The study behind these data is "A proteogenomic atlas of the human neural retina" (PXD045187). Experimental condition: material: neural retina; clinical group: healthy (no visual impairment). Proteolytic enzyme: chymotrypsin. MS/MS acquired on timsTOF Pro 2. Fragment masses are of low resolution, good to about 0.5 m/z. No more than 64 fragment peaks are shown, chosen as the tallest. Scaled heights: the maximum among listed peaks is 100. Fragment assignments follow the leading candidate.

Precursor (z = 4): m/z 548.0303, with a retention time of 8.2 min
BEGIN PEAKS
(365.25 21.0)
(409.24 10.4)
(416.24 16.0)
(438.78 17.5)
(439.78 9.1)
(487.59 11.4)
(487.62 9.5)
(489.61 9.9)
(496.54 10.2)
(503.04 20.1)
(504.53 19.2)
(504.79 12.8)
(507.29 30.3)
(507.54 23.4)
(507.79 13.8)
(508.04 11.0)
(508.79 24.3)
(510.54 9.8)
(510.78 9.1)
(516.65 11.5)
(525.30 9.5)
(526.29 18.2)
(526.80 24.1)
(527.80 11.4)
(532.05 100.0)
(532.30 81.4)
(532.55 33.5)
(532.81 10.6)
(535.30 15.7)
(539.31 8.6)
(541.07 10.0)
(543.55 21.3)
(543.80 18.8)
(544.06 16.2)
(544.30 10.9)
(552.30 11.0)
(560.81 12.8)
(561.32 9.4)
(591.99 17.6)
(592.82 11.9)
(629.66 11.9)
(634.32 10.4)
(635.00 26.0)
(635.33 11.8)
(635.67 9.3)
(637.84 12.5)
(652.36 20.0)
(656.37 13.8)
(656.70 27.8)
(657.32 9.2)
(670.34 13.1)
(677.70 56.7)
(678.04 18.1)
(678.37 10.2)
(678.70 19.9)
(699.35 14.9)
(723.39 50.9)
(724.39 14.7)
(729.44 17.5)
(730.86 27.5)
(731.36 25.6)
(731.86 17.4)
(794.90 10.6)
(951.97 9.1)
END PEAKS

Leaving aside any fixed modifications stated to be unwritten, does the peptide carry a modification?
Yes, record oxidation on M11.

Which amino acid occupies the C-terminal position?
Tyrosine (Y)

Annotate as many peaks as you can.
409.24 is y3 +ARY, 652.36 is y5 +DK, 723.39 is y6 +A, 535.30 is y9++ +M[Oxidation]AK, 730.86 is y12++ +FED, 794.90 is y13++ +K, 951.97 is y16++ +EKG, 677.70 is y17+++ +K, 416.24 is b4, 544.30 is b5 +K, 729.44 is b7 +GK, 560.81 is b10++ +FED, 438.78 is b8++ or y11+++, 526.29 is b5-H2O or y9-H2O++, 634.32 is b11++ or y5-H2O, 724.39 is y6 M+1

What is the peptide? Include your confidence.
#1 SAKEKGKFEDM[Oxidation]AKADKARY, probability 99%